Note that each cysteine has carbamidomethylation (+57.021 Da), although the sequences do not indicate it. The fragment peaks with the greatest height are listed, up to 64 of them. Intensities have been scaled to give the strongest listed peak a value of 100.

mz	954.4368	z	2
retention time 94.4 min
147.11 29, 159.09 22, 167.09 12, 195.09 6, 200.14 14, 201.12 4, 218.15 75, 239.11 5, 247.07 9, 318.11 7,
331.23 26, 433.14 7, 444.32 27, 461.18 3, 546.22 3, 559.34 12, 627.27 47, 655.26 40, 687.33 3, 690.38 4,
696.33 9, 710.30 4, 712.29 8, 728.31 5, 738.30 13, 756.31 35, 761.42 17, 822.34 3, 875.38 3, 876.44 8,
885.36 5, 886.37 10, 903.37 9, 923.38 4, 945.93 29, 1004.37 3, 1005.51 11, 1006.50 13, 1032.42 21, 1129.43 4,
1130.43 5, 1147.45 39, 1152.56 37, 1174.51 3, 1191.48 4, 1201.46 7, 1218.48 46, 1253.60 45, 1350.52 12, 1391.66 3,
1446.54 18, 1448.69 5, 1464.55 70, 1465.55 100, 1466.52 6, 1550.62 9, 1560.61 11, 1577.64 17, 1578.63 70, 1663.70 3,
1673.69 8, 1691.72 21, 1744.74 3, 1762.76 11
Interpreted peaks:
mz,ion
147.11,y1 +K
218.15,y2 +A
331.23,y3 +I
444.32,y4 +L
559.34,y5 +D
690.38,y6 +M
761.42,y7 +A
876.44,y8 +D
1152.56,y10 +FE
1253.60,y11 +T
461.18,b3 +(pyro)-EYW
655.26,b5 +GH
756.31,b6 +T
903.37,b7 +F
1032.42,b8 +E
1147.45,b9 +D
1218.48,b10 +A
1464.55,b12 +MD
1577.64,b13 +L
200.14,y2-H2O
201.12,y2-NH3
687.33,y12-NH3(2+)
738.30,b6-H2O
885.36,b7-H2O
1129.43,b9-H2O
1446.54,b12-H2O
627.27,a5
728.31,a6
875.38,a7
945.93,p-NH3(2+)
167.09,internal GH-CO
195.09,internal GH
239.11,internal HT
247.07,internal MD
318.11,internal DAM
433.14,internal DAMD
159.09,immonium W
1130.43,b9-H2O M+1
1465.55,b12 M+1
Peptide: (pyro)-EYWGHTFEDAMDLIAK, 0.70
Neutral mass: 1906.859 Da

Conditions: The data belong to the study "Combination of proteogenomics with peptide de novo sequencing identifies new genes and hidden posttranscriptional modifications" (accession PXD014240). Biological source: Sordaria macrospora. The sample: strain: R19027 (wild type); genotype: wild type; genome: PRJNA391581; material: mycelium; time: 7 days; medium: BMM liquid medium; method: trypsin digestion, pH 8. Protease used: trypsin.